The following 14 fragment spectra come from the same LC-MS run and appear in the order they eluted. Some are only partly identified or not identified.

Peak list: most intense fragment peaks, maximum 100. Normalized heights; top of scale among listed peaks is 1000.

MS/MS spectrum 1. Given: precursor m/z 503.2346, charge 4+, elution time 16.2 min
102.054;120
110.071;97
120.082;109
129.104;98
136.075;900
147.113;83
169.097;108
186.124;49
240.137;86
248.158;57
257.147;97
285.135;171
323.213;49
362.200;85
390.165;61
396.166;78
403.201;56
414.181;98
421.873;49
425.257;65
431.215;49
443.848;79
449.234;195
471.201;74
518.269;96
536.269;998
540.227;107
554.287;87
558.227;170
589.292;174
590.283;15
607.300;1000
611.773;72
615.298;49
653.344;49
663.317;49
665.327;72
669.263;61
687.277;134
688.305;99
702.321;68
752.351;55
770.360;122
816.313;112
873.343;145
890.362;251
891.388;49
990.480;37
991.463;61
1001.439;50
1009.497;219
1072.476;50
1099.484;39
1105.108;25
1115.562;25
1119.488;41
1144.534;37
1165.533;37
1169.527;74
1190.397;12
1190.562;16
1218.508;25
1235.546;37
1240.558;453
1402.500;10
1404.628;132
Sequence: HFEGSEEGKPAAYASSNTK (prob. 0.99)
Peak annotations: 102.05 imm E | 110.07 imm H | 120.08 imm F | 129.10 y1-H2O | 136.08 imm Y | 147.11 y1 | 169.10 internal PA | 186.12 internal GK | 240.14 internal PAA | 248.16 y2 | 285.14 b2 | 362.20 y3 | 390.17 internal SSNT | 396.17 b3-H2O | 403.20 internal PAAY | 414.18 b3 | 449.23 y4 | 471.20 b4 | 536.27 y5 | 540.23 b5-H2O | 558.23 b5 | 589.29 y6-H2O | 590.28 y6-NH3 | 607.30 y6 | 611.77 b12-H2O²⁺ | 669.26 b6-H2O | 687.28 b6 | 702.32 b13²⁺ | 752.35 y7-H2O | 770.36 y7 | 816.31 b7 | 873.34 b8 | 1001.44 b9 | 1009.50 y10 | 1169.53 b11 | 1240.56 b12

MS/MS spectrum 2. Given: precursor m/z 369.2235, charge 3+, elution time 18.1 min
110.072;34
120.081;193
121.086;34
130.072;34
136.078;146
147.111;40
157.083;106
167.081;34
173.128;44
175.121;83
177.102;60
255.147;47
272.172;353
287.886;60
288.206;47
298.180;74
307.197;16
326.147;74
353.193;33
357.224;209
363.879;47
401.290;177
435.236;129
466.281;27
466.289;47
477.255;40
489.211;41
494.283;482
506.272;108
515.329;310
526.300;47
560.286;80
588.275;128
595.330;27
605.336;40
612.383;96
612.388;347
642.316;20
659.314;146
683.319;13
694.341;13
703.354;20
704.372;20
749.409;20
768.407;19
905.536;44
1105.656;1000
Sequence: SLRHPNIIR (prob. 0.99)
Peak annotations: 110.07 imm H | 173.13 a2 | 175.12 y1 | 288.21 y2 | 298.18 y5-NH3²⁺ | 353.19 b6²⁺ | 357.22 b3 | 401.29 y3 | 466.28 b8²⁺ | 466.29 a4 | 477.26 b4-NH3 | 494.28 b4 | 515.33 y4 | 612.38 y5 | 905.54 y7 | 1105.66 prec

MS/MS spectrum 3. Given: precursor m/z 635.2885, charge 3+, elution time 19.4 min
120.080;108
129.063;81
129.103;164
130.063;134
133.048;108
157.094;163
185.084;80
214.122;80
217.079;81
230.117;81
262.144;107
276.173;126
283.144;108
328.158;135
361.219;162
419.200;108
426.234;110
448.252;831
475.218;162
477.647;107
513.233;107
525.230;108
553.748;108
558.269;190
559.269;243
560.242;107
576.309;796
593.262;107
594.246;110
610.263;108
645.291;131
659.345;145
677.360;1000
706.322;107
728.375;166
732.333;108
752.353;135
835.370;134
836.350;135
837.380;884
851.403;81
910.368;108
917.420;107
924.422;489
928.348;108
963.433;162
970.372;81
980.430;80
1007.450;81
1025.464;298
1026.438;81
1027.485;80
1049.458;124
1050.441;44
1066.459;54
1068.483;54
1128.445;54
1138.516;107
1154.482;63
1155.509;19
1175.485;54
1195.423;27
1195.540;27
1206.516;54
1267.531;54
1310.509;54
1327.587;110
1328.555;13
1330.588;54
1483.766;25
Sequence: VGGNFTSSETSC[+57.0215]TQSVSR (prob. 0.99)
Peak annotations: 120.08 imm F | 129.10 a2 | 157.09 b2 | 214.12 b3 | 217.08 internal SE | 328.16 b4 | 361.22 y3 | 419.20 y7²⁺ | 448.25 y4 | 513.23 y9²⁺ | 558.27 b6-H2O | 576.31 y5 | 645.29 b7-H2O | 659.35 y6-H2O | 677.36 y6 | 706.32 y13-H2O²⁺ | 732.33 b8-H2O | 837.38 y7 | 924.42 y8 | 980.43 b10 | 1007.45 y9-H2O | 1025.46 y9 | 1049.46 b11-H2O | 1050.44 b11-NH3 | 1310.51 b13-H2O | 1328.56 b13

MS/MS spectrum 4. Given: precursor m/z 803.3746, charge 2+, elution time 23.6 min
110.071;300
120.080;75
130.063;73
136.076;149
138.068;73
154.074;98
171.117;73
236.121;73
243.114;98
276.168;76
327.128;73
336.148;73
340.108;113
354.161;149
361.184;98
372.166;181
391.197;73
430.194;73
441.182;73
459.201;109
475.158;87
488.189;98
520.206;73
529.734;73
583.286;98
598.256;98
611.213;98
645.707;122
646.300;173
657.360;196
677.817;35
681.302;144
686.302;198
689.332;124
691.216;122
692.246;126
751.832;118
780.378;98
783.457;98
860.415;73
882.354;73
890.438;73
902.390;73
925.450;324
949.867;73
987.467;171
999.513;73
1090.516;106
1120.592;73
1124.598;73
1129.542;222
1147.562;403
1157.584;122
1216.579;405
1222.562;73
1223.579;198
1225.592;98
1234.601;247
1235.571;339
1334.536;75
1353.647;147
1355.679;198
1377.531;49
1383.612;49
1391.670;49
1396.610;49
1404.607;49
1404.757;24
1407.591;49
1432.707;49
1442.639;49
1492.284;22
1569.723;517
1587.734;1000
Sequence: FSHSGFTGGLNYYR (prob. 0.60)
Peak annotations: 110.07 imm H | 120.08 imm F | 136.08 imm Y | 354.16 b3-H2O | 372.17 b3 | 391.20 internal LNY | 441.18 b4-H2O | 459.20 b4 | 598.26 y4-NH3 | 677.82 y12-NH3²⁺ | 925.45 y8-H2O | 1090.52 y9 | 1129.54 y10-H2O | 1147.56 y10 | 1216.58 y11-H2O | 1234.60 y11 | 1353.65 y12-H2O

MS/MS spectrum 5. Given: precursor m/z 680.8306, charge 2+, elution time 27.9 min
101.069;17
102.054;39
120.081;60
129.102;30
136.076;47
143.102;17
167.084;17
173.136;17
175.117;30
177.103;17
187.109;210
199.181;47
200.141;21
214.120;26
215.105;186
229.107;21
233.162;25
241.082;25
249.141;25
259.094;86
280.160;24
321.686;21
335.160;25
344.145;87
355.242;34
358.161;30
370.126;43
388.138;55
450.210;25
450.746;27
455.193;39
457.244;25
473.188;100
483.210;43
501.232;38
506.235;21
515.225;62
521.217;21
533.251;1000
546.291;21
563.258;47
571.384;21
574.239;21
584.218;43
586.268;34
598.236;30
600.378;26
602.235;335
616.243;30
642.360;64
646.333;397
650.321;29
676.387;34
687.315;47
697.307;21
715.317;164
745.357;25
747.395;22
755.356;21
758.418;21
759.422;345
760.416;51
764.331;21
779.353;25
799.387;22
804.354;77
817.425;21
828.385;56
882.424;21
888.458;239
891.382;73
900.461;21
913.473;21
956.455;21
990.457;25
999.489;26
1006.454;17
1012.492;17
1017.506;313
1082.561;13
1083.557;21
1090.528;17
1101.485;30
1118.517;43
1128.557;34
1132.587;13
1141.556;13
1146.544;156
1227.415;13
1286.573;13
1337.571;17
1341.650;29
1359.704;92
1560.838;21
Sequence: DVEEEIIPTC[+57.0215]R (prob. 0.90)
Peak annotations: 102.05 imm E | 175.12 y1 | 187.11 a2 | 215.11 b2 | 241.08 internal EE-H2O | 259.09 internal EE | 344.15 b3 | 358.16 internal VEE | 370.13 internal EEE-H2O | 388.14 internal EEE | 473.19 b4 | 533.25 y4 | 574.24 a5 | 584.22 b5-H2O | 602.24 b5 | 646.33 y5 | 697.31 b6-H2O | 715.32 b6 | 759.42 y6 | 888.46 y7 | 999.49 y8-H2O | 1017.51 y8 | 1146.54 y9

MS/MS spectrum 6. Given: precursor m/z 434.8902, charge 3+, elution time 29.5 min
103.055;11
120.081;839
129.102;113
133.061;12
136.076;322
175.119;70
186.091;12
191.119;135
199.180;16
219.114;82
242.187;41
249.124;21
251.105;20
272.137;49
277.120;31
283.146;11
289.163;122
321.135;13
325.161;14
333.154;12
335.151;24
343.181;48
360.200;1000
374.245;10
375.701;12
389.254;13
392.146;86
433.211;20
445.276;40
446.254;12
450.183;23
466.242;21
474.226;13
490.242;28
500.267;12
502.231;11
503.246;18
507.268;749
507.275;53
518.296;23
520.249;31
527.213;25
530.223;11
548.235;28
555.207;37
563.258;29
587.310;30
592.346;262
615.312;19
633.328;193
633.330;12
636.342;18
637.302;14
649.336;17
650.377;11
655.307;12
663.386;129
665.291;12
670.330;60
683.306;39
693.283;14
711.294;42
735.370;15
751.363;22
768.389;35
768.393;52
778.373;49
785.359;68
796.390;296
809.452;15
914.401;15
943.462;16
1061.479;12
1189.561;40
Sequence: LKFEDYFANR (prob. 0.99)
Peak annotations: 120.08 imm F | 136.08 imm Y | 175.12 y1 | 191.12 internal FA-CO | 219.11 internal FA | 242.19 b2 | 249.12 internal FE-CO | 272.14 y2-NH3 | 277.12 internal FE | 289.16 y2 | 333.15 internal FAN | 360.20 y3 | 389.25 b3 | 392.15 internal FED | 490.24 y4-NH3 | 507.27 y4 | 518.30 b4 | 555.21 internal FEDY | 615.31 b5-H2O | 633.33 b5 | 670.33 y5 | 768.39 a6 | 778.37 b6-H2O | 785.36 y6 | 796.39 b6 | 914.40 y7 | 943.46 b7 | 1061.48 y8 | 1189.56 y9

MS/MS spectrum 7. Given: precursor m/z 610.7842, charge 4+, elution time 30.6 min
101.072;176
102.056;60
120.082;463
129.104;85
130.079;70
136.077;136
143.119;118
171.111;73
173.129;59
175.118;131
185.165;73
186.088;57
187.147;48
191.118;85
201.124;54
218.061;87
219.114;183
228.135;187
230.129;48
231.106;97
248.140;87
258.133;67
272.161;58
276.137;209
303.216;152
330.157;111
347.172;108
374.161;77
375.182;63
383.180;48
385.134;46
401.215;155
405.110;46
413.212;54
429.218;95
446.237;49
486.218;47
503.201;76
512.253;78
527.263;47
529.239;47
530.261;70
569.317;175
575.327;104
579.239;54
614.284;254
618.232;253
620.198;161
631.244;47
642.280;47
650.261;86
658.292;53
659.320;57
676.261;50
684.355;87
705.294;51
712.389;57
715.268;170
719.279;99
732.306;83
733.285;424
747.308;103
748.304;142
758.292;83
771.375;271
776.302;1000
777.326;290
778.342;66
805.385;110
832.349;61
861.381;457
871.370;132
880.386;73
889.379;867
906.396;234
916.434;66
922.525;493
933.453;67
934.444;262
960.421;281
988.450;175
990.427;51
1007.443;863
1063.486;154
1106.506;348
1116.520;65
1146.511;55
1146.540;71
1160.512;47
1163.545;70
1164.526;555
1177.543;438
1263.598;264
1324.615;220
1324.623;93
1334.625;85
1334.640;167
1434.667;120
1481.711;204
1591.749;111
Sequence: GC[+57.0215]EDTGLVQFAVTEYSNHEKR (prob. 0.99)
Peak annotations: 101.07 imm Q | 102.06 imm E | 120.08 imm F | 136.08 imm Y | 175.12 y1 | 218.06 b2 | 303.22 y2 | 569.32 y4 | 620.20 b6 | 715.27 b7-H2O | 733.29 b7 | 832.35 b8 | 916.43 y7-NH3 | 933.45 y7 | 960.42 b9 | 1146.51 y9-NH3 | 1160.51 b11-H2O | 1163.55 y9 | 1591.75 y13-NH3

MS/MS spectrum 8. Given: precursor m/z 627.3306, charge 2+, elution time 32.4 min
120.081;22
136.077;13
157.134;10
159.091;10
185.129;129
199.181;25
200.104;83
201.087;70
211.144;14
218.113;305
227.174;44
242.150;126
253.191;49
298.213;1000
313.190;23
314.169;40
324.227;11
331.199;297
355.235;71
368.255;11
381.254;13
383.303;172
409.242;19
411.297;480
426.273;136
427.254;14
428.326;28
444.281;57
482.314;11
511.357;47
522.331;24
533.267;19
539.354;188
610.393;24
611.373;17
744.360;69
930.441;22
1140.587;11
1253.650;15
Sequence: LPLWPSANEAR (prob. 0.90)
Peak annotations: 159.09 imm W | 211.14 b2 | 324.23 b3 | 744.36 y7 | 930.44 y8 | 1140.59 y10

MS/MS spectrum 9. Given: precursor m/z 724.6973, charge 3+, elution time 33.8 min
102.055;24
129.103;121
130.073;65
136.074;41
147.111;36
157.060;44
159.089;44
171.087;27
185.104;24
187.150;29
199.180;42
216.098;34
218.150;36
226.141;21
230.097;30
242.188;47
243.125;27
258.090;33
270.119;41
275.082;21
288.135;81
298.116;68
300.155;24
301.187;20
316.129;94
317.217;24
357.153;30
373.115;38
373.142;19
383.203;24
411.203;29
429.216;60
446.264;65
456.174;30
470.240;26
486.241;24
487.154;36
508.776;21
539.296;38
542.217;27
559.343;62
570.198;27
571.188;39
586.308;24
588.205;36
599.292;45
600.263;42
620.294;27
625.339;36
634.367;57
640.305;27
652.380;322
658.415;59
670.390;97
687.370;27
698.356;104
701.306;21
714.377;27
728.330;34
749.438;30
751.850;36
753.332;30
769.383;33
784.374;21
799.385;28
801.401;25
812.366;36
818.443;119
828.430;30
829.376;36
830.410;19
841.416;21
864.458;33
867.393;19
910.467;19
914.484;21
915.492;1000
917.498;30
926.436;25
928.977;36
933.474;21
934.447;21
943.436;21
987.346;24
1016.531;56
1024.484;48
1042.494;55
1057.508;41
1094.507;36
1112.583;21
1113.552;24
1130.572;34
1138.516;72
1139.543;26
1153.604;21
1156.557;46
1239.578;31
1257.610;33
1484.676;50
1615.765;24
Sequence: EWIKIPDC[+57.0215]NTPC[+57.0215]VIEVAK (prob. 0.99)
Peak annotations: 102.06 a1 | 129.10 y1-H2O | 147.11 y1 | 159.09 imm W | 216.10 internal NT | 218.15 y2 | 230.10 internal PC[+57.0215]-CO | 258.09 internal PC[+57.0215] | 275.08 internal C[+57.0215]N | 288.14 a2 | 298.12 b2-H2O | 300.16 internal EVA | 316.13 b2 | 317.22 y3 | 373.12 internal PDC[+57.0215] | 411.20 b3-H2O | 429.22 b3 | 446.26 y4 | 470.24 internal PC[+57.0215]VI | 508.78 y9²⁺ | 539.30 b4-H2O | 559.34 y5 | 588.21 internal PDC[+57.0215]NT | 620.29 b10-H2O²⁺ | 652.38 b5-H2O | 658.42 y6 | 670.39 b5 | 698.36 internal PC[+57.0215]VIEV | 749.44 b6-H2O | 751.85 y13²⁺ | 799.39 y14-H2O²⁺ | 818.44 y7 | 864.46 b7-H2O | 915.49 y8 | 928.98 y16²⁺ | 1016.53 y9 | 1024.48 b8-H2O | 1042.49 b8 | 1112.58 y10-H2O | 1113.55 y10-NH3 | 1130.57 y10 | 1138.52 b9-H2O | 1156.56 b9 | 1239.58 b10-H2O | 1257.61 b10 | 1484.68 y13-H2O | 1615.77 y14

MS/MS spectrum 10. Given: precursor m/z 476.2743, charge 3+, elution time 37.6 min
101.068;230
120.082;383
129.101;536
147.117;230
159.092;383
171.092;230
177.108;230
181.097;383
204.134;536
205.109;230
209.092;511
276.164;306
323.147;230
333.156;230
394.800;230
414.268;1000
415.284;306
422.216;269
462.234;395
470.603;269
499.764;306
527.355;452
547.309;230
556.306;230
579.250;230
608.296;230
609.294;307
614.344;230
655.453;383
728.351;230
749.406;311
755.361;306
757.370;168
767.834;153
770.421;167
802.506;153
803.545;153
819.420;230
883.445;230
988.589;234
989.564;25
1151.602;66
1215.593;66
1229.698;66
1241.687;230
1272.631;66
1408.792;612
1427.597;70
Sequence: QPNVWFKIPLGK (prob. 0.90)
Peak annotations: 120.08 imm F | 129.10 y1-H2O | 159.09 imm W | 204.13 y2 | 209.09 b2-NH3 | 414.27 y4 | 470.60 prec-NH3³⁺ | 527.36 y5 | 655.45 y6 | 755.36 b6-NH3 | 802.51 y7 | 883.45 b7-NH3 | 988.59 y8

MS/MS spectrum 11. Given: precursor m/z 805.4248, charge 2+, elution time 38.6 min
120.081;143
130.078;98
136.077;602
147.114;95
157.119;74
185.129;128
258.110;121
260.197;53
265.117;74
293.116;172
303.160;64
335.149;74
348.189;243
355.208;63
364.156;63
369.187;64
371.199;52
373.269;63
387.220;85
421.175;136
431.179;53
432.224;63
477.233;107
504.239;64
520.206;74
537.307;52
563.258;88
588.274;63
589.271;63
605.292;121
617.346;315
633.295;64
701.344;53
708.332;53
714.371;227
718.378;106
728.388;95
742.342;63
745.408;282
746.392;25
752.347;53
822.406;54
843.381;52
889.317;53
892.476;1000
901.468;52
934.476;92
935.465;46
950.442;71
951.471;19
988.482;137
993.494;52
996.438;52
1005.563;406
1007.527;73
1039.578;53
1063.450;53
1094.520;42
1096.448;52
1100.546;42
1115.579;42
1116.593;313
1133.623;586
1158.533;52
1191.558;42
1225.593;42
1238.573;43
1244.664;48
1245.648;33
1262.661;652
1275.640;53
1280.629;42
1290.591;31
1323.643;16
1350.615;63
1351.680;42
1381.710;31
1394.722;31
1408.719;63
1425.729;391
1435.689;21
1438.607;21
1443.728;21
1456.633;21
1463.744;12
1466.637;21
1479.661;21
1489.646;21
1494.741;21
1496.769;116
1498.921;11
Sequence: IAYEQLFQEDLIK (prob. 0.99)
Peak annotations: 120.08 imm F | 136.08 imm Y | 147.11 y1 | 185.13 b2 | 258.11 internal EQ | 260.20 y2 | 348.19 b3 | 477.23 b4 | 520.21 internal FQED | 588.27 b5-NH3 | 605.29 b5 | 617.35 y5 | 701.34 b6-NH3 | 718.38 b6 | 728.39 y6-NH3 | 745.41 y6 | 892.48 y7 | 993.49 b8 | 1005.56 y8 | 1116.59 y9-NH3 | 1133.62 y9 | 1244.66 y10-H2O | 1245.65 y10-NH3 | 1262.66 y10 | 1408.72 y11-NH3 | 1425.73 y11 | 1463.74 b12 | 1496.77 y12

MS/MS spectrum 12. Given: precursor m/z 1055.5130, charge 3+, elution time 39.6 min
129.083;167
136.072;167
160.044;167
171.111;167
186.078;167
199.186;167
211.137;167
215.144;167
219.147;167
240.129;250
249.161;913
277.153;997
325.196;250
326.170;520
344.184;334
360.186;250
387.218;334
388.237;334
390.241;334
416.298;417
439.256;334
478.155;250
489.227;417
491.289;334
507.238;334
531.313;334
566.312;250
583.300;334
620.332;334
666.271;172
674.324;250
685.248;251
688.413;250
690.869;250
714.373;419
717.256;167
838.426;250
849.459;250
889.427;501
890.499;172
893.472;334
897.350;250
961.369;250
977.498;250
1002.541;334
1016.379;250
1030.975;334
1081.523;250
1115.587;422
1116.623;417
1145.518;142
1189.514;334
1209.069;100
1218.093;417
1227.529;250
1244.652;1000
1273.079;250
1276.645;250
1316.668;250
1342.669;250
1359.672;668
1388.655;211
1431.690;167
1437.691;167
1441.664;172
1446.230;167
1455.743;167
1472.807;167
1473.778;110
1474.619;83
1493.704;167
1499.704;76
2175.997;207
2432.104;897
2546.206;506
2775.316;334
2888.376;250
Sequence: IYITEIGSIDC[+57.0215]DSPQIDELINDEDRIK (prob. 0.90)
Peak annotations: 249.16 a2 | 277.15 b2 | 326.17 internal ITE-H2O | 344.18 internal ITE | 390.24 b3 | 416.30 y3 | 491.29 b4 | 620.33 b5 | 889.43 y7 | 1002.54 y8 | 1115.59 y9 | 1244.65 y10 | 1342.67 y11-NH3 | 1359.67 y11 | 1455.74 y12-NH3 | 2432.10 y21 | 2775.32 y24 | 2888.38 y25

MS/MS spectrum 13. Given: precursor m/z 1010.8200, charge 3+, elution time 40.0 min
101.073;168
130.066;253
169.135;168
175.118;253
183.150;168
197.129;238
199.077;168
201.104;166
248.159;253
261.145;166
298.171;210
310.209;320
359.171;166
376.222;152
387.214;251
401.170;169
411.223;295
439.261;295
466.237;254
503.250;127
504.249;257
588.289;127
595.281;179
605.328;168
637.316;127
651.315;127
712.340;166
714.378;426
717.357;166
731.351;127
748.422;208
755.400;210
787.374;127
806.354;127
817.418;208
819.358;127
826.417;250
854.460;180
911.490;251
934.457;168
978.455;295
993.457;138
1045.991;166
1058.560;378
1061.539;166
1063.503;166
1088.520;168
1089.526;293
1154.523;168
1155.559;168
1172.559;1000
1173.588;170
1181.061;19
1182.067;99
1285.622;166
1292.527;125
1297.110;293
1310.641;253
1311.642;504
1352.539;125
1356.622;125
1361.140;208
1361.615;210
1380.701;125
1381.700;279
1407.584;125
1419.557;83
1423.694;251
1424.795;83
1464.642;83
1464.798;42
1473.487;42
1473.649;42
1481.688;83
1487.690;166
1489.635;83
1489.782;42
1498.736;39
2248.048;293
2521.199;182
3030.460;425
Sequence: VPLEAC[+57.0215]LASFSSSEEIHDFYSTALQTK (prob. 0.99)
Peak annotations: 169.14 a2 | 197.13 b2 | 248.16 y2 | 310.21 b3 | 376.22 y3 | 411.22 internal PLEA | 439.26 b4 | 748.42 y7 | 854.46 b8 | 911.49 y8 | 1058.56 y9 | 1155.56 y10-H2O | 1172.56 y21-NH3²⁺ | 1173.59 y10 | 1181.06 y21²⁺ | 1310.64 y11 | 1361.14 y24²⁺ | 1423.69 y12 | 2248.05 y20 | 2521.20 y22 | 3030.46 prec

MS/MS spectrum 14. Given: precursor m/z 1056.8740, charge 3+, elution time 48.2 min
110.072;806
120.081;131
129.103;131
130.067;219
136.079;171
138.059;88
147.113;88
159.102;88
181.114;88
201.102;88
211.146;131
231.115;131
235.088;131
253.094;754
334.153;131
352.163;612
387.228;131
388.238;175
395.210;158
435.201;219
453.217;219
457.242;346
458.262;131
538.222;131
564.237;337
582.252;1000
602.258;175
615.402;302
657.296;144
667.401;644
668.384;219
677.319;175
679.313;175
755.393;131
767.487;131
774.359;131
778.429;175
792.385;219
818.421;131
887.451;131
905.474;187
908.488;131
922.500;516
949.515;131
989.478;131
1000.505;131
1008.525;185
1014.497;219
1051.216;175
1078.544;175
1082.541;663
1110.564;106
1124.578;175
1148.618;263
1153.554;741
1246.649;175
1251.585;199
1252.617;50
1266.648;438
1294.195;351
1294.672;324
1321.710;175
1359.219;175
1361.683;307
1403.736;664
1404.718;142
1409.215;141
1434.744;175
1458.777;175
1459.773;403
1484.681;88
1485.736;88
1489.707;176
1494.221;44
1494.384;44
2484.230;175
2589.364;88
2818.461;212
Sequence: HDVTEPLLIEVDQIYHLAC[+57.0215]PASPIFYK (prob. 0.99)
Peak annotations: 110.07 imm H | 120.08 imm F | 129.10 y1-H2O | 147.11 y1 | 211.15 internal PL | 253.09 b2 | 334.15 b3-H2O | 352.16 b3 | 435.20 b4-H2O | 453.22 b4 | 457.24 y3 | 564.24 b5-H2O | 582.25 b5 | 679.31 b6 | 792.39 b7 | 887.45 b8-H2O | 905.47 b8 | 922.50 y8 | 1008.53 b17²⁺ | 1051.22 prec-NH3³⁺ | 1082.54 y9 | 1153.55 y10 | 1246.65 b11 | 1266.65 y11 | 1294.20 y22²⁺ | 1361.68 b12 | 1403.74 y12 | 1409.22 y24²⁺ | 1458.78 y25²⁺ | 2484.23 b22-H2O

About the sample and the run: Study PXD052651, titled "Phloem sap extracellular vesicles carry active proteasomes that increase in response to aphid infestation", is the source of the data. Sample from Cucumis melo var. momordica. The study characterises the proteome of extracellular vesicles isolated from melon phloem sap and asks how it changes in response to aphid infestation. Vesicle samples from aphid-infested and non-infested plants were analysed; each run holds two pooled samples, with two runs per condition. The sample: material: phloem sap extracellular vesicles. Protease used: trypsin. The mass spectrometer used for acquisition was TripleTOF 5600.